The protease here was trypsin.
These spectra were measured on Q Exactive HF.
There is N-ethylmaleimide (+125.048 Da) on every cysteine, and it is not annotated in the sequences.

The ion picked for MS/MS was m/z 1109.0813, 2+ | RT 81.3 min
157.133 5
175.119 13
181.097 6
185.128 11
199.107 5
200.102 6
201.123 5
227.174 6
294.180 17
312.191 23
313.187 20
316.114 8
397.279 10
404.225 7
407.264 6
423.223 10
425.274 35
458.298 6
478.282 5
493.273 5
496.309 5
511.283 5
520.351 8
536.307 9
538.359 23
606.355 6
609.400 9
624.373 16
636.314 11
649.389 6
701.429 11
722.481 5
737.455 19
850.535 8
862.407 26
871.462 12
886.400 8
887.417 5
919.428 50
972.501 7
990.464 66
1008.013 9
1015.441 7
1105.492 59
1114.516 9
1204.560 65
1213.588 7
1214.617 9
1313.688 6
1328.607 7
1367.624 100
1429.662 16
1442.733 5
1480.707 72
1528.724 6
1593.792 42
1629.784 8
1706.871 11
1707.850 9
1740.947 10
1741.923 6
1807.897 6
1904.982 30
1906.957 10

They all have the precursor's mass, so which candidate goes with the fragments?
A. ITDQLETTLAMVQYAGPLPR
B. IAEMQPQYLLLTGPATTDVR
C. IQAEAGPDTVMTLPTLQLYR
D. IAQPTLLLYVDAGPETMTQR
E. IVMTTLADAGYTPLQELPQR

Option D, IAQPTLLLYVDAGPETMTQR. The matched b and y ions number 1 for A, 2 for B, 3 for C, 19 for D and 1 for E.

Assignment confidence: 99%
Labelled peaks: 175.119 [y1] | 404.225 [y3] | 636.314 [y5] | 862.407 [y7] | 919.428 [y8] | 990.464 [y9] | 1105.492 [y10] | 1204.560 [y11] | 1367.624 [y12] | 1480.707 [y13] | 1593.792 [y14] | 1706.871 [y15] | 1904.982 [y17] | 185.128 [b2] | 313.187 [b3] | 511.283 [b5] | 624.373 [b6] | 737.455 [b7] | 850.535 [b8] | 1008.013 [y18-18^2+] | 493.273 [b5-18] | 606.355 [b6-18] | 157.133 [a2] | 181.097 [PT-18 internal] | 199.107 [PT internal] | 200.102 [AQ internal] | 227.174 [LL internal] | 294.180 [PTL-18 internal] | 312.191 [PTL internal] | 425.274 [PTLL internal] | 538.359 [PTLLL internal]